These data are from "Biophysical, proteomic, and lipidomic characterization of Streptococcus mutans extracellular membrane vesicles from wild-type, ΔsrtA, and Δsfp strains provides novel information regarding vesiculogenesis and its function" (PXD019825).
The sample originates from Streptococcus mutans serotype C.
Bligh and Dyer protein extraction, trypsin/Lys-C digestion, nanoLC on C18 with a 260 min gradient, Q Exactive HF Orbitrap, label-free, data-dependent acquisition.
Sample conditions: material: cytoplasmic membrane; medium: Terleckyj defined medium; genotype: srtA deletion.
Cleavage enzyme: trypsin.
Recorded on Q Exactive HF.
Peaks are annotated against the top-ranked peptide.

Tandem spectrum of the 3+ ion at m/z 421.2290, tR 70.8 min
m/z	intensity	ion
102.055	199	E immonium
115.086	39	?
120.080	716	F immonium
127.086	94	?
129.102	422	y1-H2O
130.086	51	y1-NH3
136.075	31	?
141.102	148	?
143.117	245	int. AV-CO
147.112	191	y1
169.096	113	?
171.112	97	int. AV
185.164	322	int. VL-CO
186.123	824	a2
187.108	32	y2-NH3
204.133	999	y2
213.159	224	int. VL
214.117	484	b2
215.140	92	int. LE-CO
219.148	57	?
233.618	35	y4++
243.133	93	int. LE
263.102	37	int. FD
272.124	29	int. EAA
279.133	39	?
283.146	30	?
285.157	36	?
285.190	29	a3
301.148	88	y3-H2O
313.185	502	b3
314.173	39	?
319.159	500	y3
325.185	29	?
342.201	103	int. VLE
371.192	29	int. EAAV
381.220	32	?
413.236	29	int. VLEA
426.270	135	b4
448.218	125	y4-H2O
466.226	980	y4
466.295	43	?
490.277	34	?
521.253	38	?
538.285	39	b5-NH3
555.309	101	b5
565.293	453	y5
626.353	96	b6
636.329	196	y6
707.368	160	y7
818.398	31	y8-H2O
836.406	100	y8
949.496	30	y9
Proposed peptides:
1. NVVLEAAVFDGK	confident, 99%
Theoretical neutral mass: 1260.6714 Da | Error: -4.9 ppm | Intensity explained: 92% | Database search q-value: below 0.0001 | Protein match: Phenylalanine--tRNA ligase beta subunit (pheT, Q8CWX2) | Position in protein: 336-347 | Organism: Streptococcus mutans | Observed mass: 1260.665 Da | Residues the ladder does not order: N1-V2